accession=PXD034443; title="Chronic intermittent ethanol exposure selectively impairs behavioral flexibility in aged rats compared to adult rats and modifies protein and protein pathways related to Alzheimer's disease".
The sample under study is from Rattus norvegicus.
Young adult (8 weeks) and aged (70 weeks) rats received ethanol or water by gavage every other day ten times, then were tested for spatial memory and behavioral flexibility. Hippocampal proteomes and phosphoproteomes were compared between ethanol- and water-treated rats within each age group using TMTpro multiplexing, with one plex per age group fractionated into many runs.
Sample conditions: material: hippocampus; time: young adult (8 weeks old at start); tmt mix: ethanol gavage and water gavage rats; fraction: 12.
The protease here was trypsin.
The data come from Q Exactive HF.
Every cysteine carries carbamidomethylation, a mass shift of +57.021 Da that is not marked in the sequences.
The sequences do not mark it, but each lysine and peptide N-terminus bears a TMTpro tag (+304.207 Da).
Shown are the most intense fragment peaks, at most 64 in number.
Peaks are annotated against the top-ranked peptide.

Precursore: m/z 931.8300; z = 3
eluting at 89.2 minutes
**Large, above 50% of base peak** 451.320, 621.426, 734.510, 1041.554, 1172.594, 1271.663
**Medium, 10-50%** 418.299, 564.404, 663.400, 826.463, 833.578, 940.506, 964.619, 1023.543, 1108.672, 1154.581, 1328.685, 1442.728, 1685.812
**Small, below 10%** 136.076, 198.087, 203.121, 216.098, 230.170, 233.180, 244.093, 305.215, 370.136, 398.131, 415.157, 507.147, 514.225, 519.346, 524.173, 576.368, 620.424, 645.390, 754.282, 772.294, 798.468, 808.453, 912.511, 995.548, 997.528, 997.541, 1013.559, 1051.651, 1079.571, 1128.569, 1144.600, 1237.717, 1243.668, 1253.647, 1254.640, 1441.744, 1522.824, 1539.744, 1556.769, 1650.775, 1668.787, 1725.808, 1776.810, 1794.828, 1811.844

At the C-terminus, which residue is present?
K, lysine.

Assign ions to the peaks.
451.320 → y1
564.404 → y2
621.426 → y3
734.510 → y4
833.578 → y5
964.619 → y6
1051.651 → y7
1108.672 → y8
1237.717 → y9
1522.824 → y12
418.299 → b1
519.346 → b2
576.368 → b3
663.400 → b4
826.463 → b5
940.506 → b6
1041.554 → b7
1172.594 → b8
1271.663 → b9
1328.685 → b10
1442.728 → b11
1556.769 → b12
1685.812 → b13
645.390 → b4-H2O
808.453 → b5-H2O
1023.543 → b7-H2O
1154.581 → b8-H2O
1253.647 → b9-H2O
1254.640 → b9-NH3
1539.744 → b12-NH3
1668.787 → b13-NH3
1725.808 → b14-NH3
1811.844 → b15-H2O
798.468 → a5
912.511 → a6
1013.559 → a7
1144.600 → a8
1243.668 → a9
198.087 → int. NT-H2O
216.098 → int. NT
244.093 → int. NE
415.157 → int. GNNE
136.076 → imm(Y)
305.215 → tag ion

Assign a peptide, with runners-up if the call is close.
LTGSYNTMVGNNEGSMVLGLK (99%)

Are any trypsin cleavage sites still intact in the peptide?
The peptide contains none.